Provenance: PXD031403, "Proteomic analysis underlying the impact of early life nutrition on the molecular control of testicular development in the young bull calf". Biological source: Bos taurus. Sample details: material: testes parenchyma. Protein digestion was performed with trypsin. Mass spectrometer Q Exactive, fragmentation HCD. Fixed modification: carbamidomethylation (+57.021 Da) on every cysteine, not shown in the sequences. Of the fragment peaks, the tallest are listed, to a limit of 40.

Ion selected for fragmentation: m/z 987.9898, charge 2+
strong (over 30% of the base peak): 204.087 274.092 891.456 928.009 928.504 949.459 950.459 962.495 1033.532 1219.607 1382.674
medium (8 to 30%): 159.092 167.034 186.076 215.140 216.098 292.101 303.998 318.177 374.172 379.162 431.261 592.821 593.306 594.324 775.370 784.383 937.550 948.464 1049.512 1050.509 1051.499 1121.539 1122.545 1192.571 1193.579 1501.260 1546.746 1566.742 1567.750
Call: LTSQYYWAAPEAYLGNK
P(correct): 90%
Calculated mass: 1973.9523 Da
Mass error: +6.4 ppm
Explained intensity: 39%
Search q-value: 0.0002
Protein match: Basement membrane-specific heparan sulfate proteoglycan core protein (LAMA1, F1MEG3)
Protein positions: 567-583
Measured neutral mass: 1973.965 Da
Peak annotations:
mz,ion
318.177,y3
431.261,y4
594.324,y5
891.456,y8
962.495,y9
1033.532,y10
1219.607,y11
1382.674,y12
215.140,b2
379.162,int(SQY)
159.092,W immonium